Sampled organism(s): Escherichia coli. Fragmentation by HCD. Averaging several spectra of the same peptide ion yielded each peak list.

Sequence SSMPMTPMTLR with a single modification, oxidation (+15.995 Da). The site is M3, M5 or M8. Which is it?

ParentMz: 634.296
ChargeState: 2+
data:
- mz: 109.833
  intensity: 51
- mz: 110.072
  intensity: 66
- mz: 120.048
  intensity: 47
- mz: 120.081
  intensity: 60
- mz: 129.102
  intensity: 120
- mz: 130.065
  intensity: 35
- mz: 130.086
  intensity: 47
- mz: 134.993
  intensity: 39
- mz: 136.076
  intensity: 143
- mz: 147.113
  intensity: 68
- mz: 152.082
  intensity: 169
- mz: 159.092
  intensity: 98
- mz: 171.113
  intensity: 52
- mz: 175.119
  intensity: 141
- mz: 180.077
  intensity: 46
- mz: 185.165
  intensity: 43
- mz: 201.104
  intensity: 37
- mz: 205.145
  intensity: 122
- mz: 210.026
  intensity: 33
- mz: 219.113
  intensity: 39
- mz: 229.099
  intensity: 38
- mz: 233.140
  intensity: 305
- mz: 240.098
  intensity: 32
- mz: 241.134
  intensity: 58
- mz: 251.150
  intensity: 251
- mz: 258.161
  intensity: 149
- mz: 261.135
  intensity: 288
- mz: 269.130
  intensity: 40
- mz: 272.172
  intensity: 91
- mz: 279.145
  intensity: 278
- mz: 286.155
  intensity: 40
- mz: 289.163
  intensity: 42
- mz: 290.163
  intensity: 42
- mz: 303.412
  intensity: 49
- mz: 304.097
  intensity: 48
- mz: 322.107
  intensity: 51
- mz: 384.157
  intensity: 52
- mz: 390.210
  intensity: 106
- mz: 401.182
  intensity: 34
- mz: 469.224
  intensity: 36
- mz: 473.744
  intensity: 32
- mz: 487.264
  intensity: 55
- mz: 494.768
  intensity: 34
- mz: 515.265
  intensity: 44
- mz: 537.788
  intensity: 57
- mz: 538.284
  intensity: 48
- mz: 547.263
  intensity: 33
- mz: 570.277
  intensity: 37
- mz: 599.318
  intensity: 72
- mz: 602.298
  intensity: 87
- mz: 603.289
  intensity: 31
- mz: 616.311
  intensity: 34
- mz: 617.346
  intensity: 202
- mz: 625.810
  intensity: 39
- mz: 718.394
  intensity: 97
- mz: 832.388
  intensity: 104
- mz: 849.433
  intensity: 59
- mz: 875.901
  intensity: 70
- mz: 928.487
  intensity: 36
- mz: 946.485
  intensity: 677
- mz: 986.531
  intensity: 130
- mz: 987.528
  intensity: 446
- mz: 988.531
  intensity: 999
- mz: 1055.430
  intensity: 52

Compatible with b(3)+ at 322.107, y(7)+ at 849.433 and y(8)+ at 946.485: M3. Not compatible: M5. Placement on M3 fits y(5)+ at 617.346, y(6)+ at 718.394 and y(8)+ at 946.485; placement on M8 does not. The site turns out to be M3: SSM[Oxidation]PMTPMTLR.

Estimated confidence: secure, 99%
Fragment matches: 175.119 = y(1)+, 304.097 = b(3)-H2O+, 322.107 = b(3)+, 473.744 = y(8)++, 515.265 = y(9)-CH4SO++, 547.263 = y(9)++, 602.298 = p-CH4SO++, 617.346 = y(5)+, 718.394 = y(6)+, 849.433 = y(7)+, 928.487 = y(8)-H2O+, 946.485 = y(8)+